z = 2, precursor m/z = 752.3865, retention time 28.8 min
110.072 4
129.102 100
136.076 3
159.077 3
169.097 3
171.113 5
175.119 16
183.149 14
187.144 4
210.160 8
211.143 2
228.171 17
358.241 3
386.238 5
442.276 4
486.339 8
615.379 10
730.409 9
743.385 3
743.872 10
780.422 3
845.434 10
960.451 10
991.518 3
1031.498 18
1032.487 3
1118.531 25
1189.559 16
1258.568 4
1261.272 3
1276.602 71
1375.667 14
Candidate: KVSASADDDEVVLR
Est. probability: 0.99
PTMs: none; Share of listed intensity explained: 63%; Protein: Polyketide synthase type I (MXAN_4300, Q1D4E8); Measured neutral mass: 1502.758 Da
Peak labels: 175.119 y1 +R | 486.339 y4 +VVL | 615.379 y5 +E | 730.409 y6 +D | 845.434 y7 +D | 960.451 y8 +D | 1031.498 y9 +A | 1118.531 y10 +S | 1189.559 y11 +A | 1276.602 y12 +S | 1375.667 y13 +V | 228.171 b2 +KV | 386.238 b4 +SA | 210.160 b2-H2O | 211.143 b2-NH3 | 358.241 a4 | 743.385 p-H2O 2+ | 743.872 p-NH3 2+ | 159.077 int(SA)

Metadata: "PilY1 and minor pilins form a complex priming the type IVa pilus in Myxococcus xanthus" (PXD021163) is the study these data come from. Sample species: Myxococcus xanthus DK 1622. The sample: strain: DK1622 derivative. Digestion was done with trypsin. The data come from Q Exactive.